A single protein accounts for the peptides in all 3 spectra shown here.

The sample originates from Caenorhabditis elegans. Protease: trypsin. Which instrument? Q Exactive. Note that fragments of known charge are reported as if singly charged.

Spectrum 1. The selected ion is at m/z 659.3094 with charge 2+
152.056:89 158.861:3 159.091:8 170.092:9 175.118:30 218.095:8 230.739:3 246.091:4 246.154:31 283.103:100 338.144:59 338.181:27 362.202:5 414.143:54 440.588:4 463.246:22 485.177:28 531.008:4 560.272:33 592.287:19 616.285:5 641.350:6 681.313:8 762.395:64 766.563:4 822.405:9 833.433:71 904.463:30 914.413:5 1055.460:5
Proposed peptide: (pyro)-QGNMAAGIETGGTK
Confidence in the match: almost certain, 99%
Ion assignments: y4 = 362.202, y5 = 463.246, y6 = 592.287, y8 = 762.395, y9 = 833.433, y10 = 904.463, b3 = 283.103, b4 = 414.143, b5 = 485.177, internal NM-CO = 218.095, internal NM = 246.091

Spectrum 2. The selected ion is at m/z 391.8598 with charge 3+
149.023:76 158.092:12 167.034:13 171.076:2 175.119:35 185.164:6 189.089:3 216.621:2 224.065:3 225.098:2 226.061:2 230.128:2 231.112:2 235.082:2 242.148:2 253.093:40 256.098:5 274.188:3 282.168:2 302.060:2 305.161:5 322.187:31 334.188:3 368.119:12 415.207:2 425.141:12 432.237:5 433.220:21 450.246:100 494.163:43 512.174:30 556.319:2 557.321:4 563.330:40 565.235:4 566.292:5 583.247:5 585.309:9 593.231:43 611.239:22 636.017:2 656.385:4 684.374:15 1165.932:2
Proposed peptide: DHDGSVIQFR
Confidence in the match: almost certain, 99%
Ion assignments: y1 = 175.119, y2 = 322.187, y3 = 450.246, y4 = 563.330, y4²⁺ = 282.168, b2 = 253.093, b3 = 368.119, b4 = 425.141, b5 = 512.174, b6 = 611.239, y1-NH3 = 158.092, y2-NH3 = 305.161, y3-H2O = 432.237, y3-NH3 = 433.220, b2-H2O = 235.082, b5-H2O = 494.163, b6-H2O = 593.231, a2 = 225.098, a6 = 583.247, internal IQ = 242.148

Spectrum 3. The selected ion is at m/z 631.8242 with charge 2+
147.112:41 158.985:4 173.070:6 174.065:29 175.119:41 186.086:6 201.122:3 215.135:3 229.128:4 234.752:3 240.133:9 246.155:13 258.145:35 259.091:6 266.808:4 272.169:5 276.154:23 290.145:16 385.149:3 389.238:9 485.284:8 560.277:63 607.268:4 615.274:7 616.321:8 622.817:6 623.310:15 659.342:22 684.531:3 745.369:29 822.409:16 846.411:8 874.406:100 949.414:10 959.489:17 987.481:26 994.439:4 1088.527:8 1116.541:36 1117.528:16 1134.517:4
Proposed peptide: RSQIMEEIEK
Confidence in the match: almost certain, 99%
Ion assignments: y1 = 147.112, y2 = 276.154, y3 = 389.238, b4 = 485.284, b5 = 616.321, b6 = 745.369, b7 = 874.406, b8 = 987.481, b9 = 1116.541, y2-H2O = 258.145, y9-H2O = 1088.527, a7 = 846.411, a8 = 959.489, prec-H2O²⁺ = 622.817, prec-NH3²⁺ = 623.310, internal EE = 259.091

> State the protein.
DNA-directed RNA polymerase subunit (rpoa-1, G5ED21).